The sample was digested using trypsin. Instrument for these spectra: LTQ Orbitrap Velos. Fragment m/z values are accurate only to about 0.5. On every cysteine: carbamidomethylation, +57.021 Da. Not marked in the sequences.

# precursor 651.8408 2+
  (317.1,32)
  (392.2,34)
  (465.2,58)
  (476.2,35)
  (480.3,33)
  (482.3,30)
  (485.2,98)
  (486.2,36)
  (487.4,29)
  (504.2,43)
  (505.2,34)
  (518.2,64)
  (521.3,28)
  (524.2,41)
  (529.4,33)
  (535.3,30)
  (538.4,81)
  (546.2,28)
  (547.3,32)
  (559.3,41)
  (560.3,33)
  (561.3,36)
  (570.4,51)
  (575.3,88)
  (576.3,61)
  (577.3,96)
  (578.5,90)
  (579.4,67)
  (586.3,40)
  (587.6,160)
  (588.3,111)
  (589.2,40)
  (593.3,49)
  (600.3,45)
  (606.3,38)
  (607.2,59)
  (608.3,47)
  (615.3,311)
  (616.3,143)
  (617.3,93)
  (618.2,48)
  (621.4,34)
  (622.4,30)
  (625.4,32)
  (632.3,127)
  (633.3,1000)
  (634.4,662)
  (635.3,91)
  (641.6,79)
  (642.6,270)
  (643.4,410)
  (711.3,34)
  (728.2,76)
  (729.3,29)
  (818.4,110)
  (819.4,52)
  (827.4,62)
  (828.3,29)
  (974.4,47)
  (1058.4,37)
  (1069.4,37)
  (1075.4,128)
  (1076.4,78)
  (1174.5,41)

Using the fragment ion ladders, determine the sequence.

Precursor: m/z 651.8408; charge: 2+; neutral mass: 1301.667 Da.

y-ion series, C-terminus onward, starting at 19.018 (water plus a proton):
y(n) 485.2: +466.2 = an unresolved gap
y(n) 600.3: +115.1 = D
y(n) 728.2: +127.9 = K/Q
y(n) 827.4: +99.2 = V
y(n) 974.4: +147.0 = F
y(n) 1075.4: +101.0 = T
y(n) 1174.5: +99.1 = V
Spacing between the final y ion and MH+: 128.2 = K/Q

b series (read from the N-terminus; start 1.007, a proton):
b(n) 476.2: +475.2 = an unresolved gap
b(n) 575.3: +99.1 = V
b(n) 818.4: +243.1 = a gap that may be D + K/Q, or E + N, or G + W, or R + S (this step gives no order)
b(n) 1069.4: +251.0 = a gap that may be H + N (this step gives no order)
From the last b ion to the whole peptide (MH+ - H2O): 215.3 = a gap that may be K/Q + S, or N + T (this step gives no order)

That gives (K/Q)VTFV(K/Q)D(251.0 Da)(215.3 Da); these steps do not settle the rest.

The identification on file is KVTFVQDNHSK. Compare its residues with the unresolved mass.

- NH: calculated 251.102, observed 251.0
- SK: calculated 215.127, observed 215.3
Calculated mass 1301.673 Da; observed 1301.667 Da.

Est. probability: 0.99
Assigned peaks: {"485.2": "y4", "600.3": "y5", "728.2": "y6", "827.4": "y7", "974.4": "y8", "1075.4": "y9", "538.4": "y9^2", "1174.5": "y10", "587.6": "y10^2", "476.2": "b4", "575.3": "b5", "818.4": "b7", "1069.4": "b9", "711.3": "y6-NH3", "1058.4": "y9-NH3", "547.3": "a5", "642.6": "p-H2O^2", "486.2": "y4 13C", "729.3": "y6 13C", "819.4": "b7 13C", "828.3": "y7 13C", "1076.4": "y9 13C"}